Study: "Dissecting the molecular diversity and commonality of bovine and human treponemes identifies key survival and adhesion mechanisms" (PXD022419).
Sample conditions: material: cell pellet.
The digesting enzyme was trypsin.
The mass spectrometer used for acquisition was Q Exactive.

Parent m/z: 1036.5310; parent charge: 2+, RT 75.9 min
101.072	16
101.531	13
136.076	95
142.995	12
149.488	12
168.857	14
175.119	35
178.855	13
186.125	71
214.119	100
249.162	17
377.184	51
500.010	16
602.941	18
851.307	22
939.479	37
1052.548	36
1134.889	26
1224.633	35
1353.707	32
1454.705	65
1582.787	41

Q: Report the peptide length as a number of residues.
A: A total of 17 residues.

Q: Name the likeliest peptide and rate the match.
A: NVYLQTETALFNNFIER (0.99)

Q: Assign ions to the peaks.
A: 175.119 is y(1); 939.479 is y(7); 1052.548 is y(8); 1224.633 is y(10); 1353.707 is y(11); 1454.705 is y(12); 1582.787 is y(13); 214.119 is b(2); 377.184 is b(3); 186.125 is a(2); 101.072 is Q immonium; 136.076 is Y immonium